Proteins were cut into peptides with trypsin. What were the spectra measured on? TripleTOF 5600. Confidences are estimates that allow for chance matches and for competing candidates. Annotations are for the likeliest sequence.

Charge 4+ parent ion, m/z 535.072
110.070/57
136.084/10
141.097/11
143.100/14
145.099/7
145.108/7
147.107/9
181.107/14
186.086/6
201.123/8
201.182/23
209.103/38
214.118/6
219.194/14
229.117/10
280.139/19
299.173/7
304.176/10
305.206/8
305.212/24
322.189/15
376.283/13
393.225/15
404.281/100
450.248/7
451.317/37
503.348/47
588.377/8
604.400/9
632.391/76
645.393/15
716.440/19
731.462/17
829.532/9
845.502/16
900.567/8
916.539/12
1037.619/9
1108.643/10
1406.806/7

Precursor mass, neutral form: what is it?
2136.259 Da. Working: subtract the proton mass 1.00728 from the m/z, then multiply by 4.

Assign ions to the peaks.
451.317 [y_1 +K[iTRAQ8plex]] | 588.377 [y_2 +H] | 645.393 [y_3 +G] | 716.440 [y_4 +A] | 829.532 [y_5 +L] | 900.567 [y_6 +A] | 1037.619 [y_7 +H] | 1108.643 [y_8 +A] | 1406.806 [y_11 +NAL] | 404.281 [b_1 +[iTRAQ8plex]-V] | 503.348 [b_2 +V] | 632.391 [b_3 +E] | 731.462 [b_4 +V] | 845.502 [b_5 +N] | 916.539 [b_6 +A] | 376.283 [a_1] | 604.400 [a_3] | 181.107 [int. AH-CO] | 186.086 [int. NA] | 201.123 [int. VE-CO] | 209.103 [int. AH] | 214.118 [int. VN] | 229.117 [int. VE] | 280.139 [int. AHA] | 299.173 [int. NAL] | 322.189 [int. LAH] | 393.225 [int. ALAH] | 110.070 [imm H] | 305.212 [intact tag]

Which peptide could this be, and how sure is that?
[iTRAQ8plex]-VVEVNALAHALAGHK[iTRAQ8plex]
P(correct): 0.99

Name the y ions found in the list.
y1, y2, y3, y4, y5, y6, y7, y8 and y11.